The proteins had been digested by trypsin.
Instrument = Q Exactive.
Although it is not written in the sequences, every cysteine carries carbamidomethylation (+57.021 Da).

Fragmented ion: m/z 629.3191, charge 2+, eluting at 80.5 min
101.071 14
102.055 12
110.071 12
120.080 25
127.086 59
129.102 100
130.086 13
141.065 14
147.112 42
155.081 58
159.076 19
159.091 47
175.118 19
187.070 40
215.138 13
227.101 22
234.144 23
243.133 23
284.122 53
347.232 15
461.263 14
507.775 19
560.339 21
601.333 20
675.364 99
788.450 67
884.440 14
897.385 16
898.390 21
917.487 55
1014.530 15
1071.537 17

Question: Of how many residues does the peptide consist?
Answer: Number of residues: 12.

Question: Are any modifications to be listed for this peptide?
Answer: No.

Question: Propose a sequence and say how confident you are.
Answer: GEGPELDVNLSK (0.99)

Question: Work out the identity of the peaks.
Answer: 147.112: y1 | 234.144: y2 | 347.232: y3 | 560.339: y5 | 675.364: y6 | 788.450: y7 | 917.487: y8 | 1014.530: y9 | 507.775: y9(2+) | 187.070: b2 | 129.102: y1-H2O | 130.086: y1-NH3 | 159.076: a2 | 127.086: internal-GP-CO | 155.081: internal-GP | 215.138: internal-EL-CO | 227.101: internal-PE | 243.133: internal-EL | 284.122: internal-EGP | 102.055: imm E

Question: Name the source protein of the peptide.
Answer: AHNAK nucleoprotein (AHNAK, A0A5F7ZZ82, Macaca mulatta), residues 1103 to 1114 (shared; other genes: 1).

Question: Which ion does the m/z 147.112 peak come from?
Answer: The signal at m/z 147.112 is annotated y1: the last residue (K), charge 1+.

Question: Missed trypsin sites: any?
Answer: None present.

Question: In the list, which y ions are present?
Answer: y1, y2, y3, y5, y6, y7, y8 and y9.